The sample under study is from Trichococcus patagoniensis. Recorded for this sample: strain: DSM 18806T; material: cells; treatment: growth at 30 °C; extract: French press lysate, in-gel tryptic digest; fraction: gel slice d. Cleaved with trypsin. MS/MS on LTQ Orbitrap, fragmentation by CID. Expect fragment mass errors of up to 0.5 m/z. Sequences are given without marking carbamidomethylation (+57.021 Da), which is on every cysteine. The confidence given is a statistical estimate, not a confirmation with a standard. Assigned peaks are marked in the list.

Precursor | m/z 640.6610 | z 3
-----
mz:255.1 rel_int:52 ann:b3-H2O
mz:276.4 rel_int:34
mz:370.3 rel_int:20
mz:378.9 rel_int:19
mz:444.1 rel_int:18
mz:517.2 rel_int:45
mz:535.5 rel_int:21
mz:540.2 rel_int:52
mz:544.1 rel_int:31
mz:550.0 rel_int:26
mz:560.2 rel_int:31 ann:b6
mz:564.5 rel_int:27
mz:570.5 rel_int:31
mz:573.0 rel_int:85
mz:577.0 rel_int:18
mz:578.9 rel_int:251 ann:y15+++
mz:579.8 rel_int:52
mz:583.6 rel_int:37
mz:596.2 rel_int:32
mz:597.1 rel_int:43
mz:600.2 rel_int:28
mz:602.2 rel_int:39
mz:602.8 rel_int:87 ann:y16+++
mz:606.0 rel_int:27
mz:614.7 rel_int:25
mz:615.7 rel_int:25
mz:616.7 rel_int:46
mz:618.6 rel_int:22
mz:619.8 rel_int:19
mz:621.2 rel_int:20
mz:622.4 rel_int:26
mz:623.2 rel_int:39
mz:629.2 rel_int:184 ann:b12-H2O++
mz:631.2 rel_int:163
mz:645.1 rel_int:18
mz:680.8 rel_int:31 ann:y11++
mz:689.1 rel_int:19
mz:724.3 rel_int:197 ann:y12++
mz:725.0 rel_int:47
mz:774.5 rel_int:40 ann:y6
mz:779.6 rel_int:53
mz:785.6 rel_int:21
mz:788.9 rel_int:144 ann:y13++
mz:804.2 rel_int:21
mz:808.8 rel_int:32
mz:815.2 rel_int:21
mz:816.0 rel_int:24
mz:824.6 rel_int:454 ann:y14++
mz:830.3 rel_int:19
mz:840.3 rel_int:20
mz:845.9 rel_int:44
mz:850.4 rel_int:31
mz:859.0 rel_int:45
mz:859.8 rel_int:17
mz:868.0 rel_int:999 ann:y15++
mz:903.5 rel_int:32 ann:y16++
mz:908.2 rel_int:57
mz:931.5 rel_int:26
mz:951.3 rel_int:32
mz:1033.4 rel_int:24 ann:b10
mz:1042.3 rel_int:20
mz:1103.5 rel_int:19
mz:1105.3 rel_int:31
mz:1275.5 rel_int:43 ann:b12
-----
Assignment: NASAESEKSEIEKLQTR [99%]
Calculated mass: 1918.9596 Da | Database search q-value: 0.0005 | Measured neutral mass: 1918.961 Da | Residues whose order the peaks leave open: E7-E10, K13-R17